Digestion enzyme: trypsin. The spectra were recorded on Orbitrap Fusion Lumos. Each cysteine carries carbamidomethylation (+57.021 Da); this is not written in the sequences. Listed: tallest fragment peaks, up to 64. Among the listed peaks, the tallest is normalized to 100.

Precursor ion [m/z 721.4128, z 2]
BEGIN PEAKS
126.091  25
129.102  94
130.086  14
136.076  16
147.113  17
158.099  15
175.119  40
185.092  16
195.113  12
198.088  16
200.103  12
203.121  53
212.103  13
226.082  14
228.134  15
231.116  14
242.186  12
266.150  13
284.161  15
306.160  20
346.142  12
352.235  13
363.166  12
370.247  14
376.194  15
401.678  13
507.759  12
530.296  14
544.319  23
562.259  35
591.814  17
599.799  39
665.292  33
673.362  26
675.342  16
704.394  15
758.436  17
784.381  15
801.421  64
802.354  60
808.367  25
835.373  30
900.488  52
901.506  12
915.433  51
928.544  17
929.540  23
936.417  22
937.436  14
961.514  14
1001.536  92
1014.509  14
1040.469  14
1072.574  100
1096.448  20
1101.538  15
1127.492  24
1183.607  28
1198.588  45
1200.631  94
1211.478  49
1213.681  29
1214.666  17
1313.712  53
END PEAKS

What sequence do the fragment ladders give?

Precursor m/z 721.4128 at 2+ works out to 1440.811 Da neutral mass.

y series, C-terminal end first, starting from the mass of water plus a proton (19.018):
y1 175.119: +156.101 = R
y ion 544.319: +369.200 = residues left unassigned
y ion 673.362: +129.043 = E
y ion 801.421: +128.059 = Q
y ion 900.488: +99.067 = V
y ion 1001.536: +101.048 = T
y ion 1072.574: +71.038 = A
y ion 1200.631: +128.057 = Q
y ion 1313.712: +113.081 = L/I
How far from the last y ion to MH+? 128.11 = K

b fragments, read from the N-terminus, starting with one proton (1.007):
b2 242.186: +241.179 = tentatively K + L/I, order unknown
b3 370.247: +128.061 = Q

What the steps support is KLQATVQE<gap 369.200>R; they leave the rest open. L is written for L/I.

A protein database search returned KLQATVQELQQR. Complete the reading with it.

369.200 = LQQ (calculated 369.201)
Whole peptide: calculated 1440.805 Da, measured 1440.811.

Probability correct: 99%
Peak annotations:
175.12	y1
242.19	b2
352.24	b3-H2O
370.25	b3
544.32	y4
591.81	y10-H2O(2+)
673.36	y5
801.42	y6
900.49	y7
1001.54	y8
1072.57	y9
1183.61	y10-NH3
1200.63	y10
1313.71	y11
Probable co-eluting peptide: QDPSVLHTEEMR (2+, m/z 721.34): y2 306.16, y5 665.29, y6 802.35, y7 915.43, y8 1014.51, y9 1101.54, y10 1198.59